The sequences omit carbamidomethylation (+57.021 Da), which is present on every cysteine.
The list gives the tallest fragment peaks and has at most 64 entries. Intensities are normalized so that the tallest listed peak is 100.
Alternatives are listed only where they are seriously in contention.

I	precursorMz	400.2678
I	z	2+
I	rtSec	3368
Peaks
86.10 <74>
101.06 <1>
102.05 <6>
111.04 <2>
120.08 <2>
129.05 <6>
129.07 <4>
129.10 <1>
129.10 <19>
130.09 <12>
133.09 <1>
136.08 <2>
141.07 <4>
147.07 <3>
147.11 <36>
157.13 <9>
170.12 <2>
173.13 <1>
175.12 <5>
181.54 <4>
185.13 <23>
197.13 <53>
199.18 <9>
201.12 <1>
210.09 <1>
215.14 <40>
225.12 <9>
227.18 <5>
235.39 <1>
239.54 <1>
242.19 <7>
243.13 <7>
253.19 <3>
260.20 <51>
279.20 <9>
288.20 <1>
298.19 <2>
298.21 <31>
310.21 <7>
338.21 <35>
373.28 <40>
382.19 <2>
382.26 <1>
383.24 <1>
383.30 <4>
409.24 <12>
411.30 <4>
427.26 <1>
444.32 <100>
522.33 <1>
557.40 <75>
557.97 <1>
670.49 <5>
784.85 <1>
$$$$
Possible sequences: {"ELLALLK": "98%"}
Formula: C38H70N8O10 | Monoisotopic mass: 798.5215 Da | Intensity explained: 84% | Bond coverage: 6 of 6 | Precursor neutral mass: 798.521 Da | Order taken from the database: none
Peak labels: L/I immonium 86.10 | a1 102.05 | y1-H2O 129.10 | y1-NH3 130.09 | y1 147.11 | LA-CO internal 157.13 | LA internal 185.13 | LL-CO internal 199.18 | a2 215.14 | b2-H2O 225.12 | LL internal 227.18 | y2-H2O 242.19 | b2 243.13 | y2 260.20 | y5²⁺ 279.20 | LLA internal 298.21 | b3-H2O 338.21 | y3 373.28 | b4-H2O 409.24 | LLAL internal 411.30 | b4 427.26 | y4 444.32 | b5-H2O 522.33 | y5 557.40 | y6 670.49

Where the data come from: organism=Homo sapiens. Sample conditions: strain: JVM2; material: nuclear protein extract; genotype: BioID2-SOX11 fusion; treatment: doxycycline 0.1 ug/mL and biotin 50 uM; time: 24 h; extract: streptavidin pull-down of biotinylated proteins. The proteins were cleaved with trypsin. Peptides were fragmented with HCD and the spectra were recorded on Orbitrap Fusion Lumos.